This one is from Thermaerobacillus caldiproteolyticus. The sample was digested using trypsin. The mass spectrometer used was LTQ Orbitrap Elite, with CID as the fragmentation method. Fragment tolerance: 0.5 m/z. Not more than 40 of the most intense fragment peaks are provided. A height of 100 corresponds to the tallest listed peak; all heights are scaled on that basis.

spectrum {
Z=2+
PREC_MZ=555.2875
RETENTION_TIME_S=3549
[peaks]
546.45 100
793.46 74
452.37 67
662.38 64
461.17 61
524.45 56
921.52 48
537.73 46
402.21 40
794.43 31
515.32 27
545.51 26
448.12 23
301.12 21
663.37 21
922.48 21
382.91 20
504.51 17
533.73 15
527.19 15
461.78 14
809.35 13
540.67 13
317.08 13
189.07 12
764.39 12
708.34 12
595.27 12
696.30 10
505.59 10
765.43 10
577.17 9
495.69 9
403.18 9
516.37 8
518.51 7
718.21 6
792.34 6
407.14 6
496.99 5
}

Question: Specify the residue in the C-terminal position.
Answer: That is lysine (K).

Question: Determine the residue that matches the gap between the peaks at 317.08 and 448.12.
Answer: A gap of 131.04 fits methionine (M), residue mass 131.04.

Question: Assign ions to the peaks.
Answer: 301.12 = y3 +GPK | 402.21 = y4 +T | 515.32 = y5 +I | 662.38 = y6 +F | 793.46 = y7 +M | 921.52 = y8 +Q | 461.17 = y8^2 | 189.07 = b2 +TS | 317.08 = b3 +Q | 448.12 = b4 +M | 595.27 = b5 +F | 708.34 = b6 +I | 809.35 = b7 +T | 577.17 = b5-18 | 792.34 = b7-17 | 546.45 = precursor-18^2 | 403.18 = y4 iso1 | 516.37 = y5 iso1 | 663.37 = y6 iso1 | 794.43 = y7 iso1 | 922.48 = y8 iso1

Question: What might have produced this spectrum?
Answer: TSQMFITGPK
ID confidence: 0.99